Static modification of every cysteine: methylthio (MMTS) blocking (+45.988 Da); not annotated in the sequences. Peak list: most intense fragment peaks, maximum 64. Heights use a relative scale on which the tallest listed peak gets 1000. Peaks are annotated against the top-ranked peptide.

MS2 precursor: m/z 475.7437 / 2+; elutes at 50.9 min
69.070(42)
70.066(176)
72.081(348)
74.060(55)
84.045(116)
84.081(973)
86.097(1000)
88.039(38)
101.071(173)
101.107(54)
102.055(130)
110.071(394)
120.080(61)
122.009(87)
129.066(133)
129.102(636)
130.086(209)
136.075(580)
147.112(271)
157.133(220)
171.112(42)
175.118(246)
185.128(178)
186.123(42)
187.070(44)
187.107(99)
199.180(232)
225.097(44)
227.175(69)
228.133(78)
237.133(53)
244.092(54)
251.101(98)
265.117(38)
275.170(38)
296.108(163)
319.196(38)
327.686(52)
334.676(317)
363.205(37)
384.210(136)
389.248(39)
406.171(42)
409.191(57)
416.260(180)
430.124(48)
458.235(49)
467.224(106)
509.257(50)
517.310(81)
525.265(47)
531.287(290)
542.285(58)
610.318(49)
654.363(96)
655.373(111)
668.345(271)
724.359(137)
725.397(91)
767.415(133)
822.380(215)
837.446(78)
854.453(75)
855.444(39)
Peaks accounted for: [(147.112, "y1 +K"), (296.108, "y2 +C"), (409.191, "y3 +I"), (822.380, "y7"), (186.123, "b2 +KG"), (542.285, "b5 +EVQ"), (655.373, "b6 +I"), (129.102, "y1-H2O"), (130.086, "y1-NH3"), (525.265, "b5-NH3"), (101.107, "a1"), (467.224, "prec-NH3²⁺"), (72.081, "immonium V"), (84.045, "immonium E-H2O"), (84.081, "immonium K-NH3"), (86.097, "immonium L/I"), (101.071, "immonium Q"), (102.055, "immonium E")]
What it could be:
  KGEVQICK, almost certain, 99%
Modified residues: only the fixed ones
Molecular formula: C39H71N11O12S2
Precursor error: +0.4 ppm
Bond coverage: 5 of 7
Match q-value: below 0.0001
Taxon: Saccharomyces cerevisiae
Precursor neutral mass: 949.473 Da
Order taken from the database: E3-Q5

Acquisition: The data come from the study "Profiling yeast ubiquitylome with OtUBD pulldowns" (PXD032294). Sample species: Saccharomyces cerevisiae. The sample: material: whole cell lysate, affinity pulldown eluate; medium: YPD; time: mid-exponential phase. Enzyme used for proteolysis: trypsin. Spectra were acquired on Q Exactive.